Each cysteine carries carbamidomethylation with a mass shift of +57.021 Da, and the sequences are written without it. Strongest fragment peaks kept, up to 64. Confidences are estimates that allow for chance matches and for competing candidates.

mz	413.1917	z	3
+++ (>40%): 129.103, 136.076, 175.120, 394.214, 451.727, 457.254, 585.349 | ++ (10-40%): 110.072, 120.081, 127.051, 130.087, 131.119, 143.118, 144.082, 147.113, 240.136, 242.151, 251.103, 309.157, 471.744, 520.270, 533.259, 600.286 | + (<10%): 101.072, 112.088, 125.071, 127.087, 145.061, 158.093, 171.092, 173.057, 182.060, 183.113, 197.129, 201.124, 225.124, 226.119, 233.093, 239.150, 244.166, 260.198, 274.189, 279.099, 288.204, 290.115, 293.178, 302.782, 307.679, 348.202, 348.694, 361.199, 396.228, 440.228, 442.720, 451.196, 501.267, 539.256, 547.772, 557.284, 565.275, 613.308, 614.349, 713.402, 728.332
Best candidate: GDYDGIGGRGDR (prob. 0.90)
PTMs: none; Mass error: +4.0 ppm; Share of listed intensity explained: 39%; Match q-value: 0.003; Measured neutral mass: 1236.553 Da; Residues whose order the peaks leave open: G1-D2, G5-I6, G7-D11
Peak labels:
- 394.21: y8++
- 136.08: imm. Y
- 451.73: y9++
- 175.12: y1+
- 533.26: y10++
- 600.29: y6-NH3+
- 309.16: y6++
- 173.06: b2+
- 112.09: imm. R-NH3
- 145.06: a2+
- 158.09: y1-NH3+
- 442.72: y9-H2O++

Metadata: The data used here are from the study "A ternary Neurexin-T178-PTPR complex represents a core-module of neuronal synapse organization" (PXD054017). Species in the dataset: Mus musculus and Rattus norvegicus. Protease used: trypsin. Dissociation method: HCD.